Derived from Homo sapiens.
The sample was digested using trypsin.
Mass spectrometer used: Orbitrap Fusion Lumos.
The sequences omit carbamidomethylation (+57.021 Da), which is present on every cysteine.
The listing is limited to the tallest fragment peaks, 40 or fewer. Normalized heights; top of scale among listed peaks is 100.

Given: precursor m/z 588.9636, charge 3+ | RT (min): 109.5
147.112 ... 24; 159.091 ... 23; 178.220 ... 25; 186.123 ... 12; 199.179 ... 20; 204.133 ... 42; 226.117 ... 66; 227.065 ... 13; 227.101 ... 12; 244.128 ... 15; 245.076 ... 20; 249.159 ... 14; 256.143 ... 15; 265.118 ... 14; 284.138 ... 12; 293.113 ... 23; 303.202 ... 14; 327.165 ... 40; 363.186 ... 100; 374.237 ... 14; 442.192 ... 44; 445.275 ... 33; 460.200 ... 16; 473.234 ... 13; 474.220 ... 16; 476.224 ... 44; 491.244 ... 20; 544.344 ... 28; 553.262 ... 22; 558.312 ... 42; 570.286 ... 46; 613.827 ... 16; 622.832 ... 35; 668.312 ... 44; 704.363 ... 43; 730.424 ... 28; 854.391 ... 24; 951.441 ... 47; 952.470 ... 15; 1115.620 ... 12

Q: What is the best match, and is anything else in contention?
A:
* EDLYEAADKWVAAVGK (0.99)

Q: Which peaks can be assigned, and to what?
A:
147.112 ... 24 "y1"; 159.091 ... 23 "imm. W"; 178.220 ... 25 "unknown"; 186.123 ... 12 "y2-18"; 199.179 ... 20 "unknown"; 204.133 ... 42 "y2"; 226.117 ... 66 "unknown"; 227.065 ... 13 "b2-18"; 227.101 ... 12 "unknown"; 244.128 ... 15 "unknown"; 245.076 ... 20 "b2"; 249.159 ... 14 "unknown"; 256.143 ... 15 "unknown"; 265.118 ... 14 "unknown"; 284.138 ... 12 "unknown"; 293.113 ... 23 "unknown"; 303.202 ... 14 "y3"; 327.165 ... 40 "unknown"; 363.186 ... 100 "unknown"; 374.237 ... 14 "y4"; 442.192 ... 44 "unknown"; 445.275 ... 33 "y5"; 460.200 ... 16 "unknown"; 473.234 ... 13 "unknown"; 474.220 ... 16 "unknown"; 476.224 ... 44 "unknown"; 491.244 ... 20 "unknown"; 544.344 ... 28 "y6"; 553.262 ... 22 "unknown"; 558.312 ... 42 "y11^2"; 570.286 ... 46 "unknown"; 613.827 ... 16 "y12-18^2"; 622.832 ... 35 "y12^2"; 668.312 ... 44 "unknown"; 704.363 ... 43 "y13^2"; 730.424 ... 28 "y7"; 854.391 ... 24 "unknown"; 951.441 ... 47 "unknown"; 952.470 ... 15 "unknown"; 1115.620 ... 12 "y11"

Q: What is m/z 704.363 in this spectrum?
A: m/z 704.363 is assigned as y13^2, that is, the last 13 residues (YEAADKWVAAVGK), charge 2+.

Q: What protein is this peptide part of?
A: Prostaglandin E synthase 2 (PTGES2, Q9H7Z7), residues 305 to 320.

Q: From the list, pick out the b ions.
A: b2.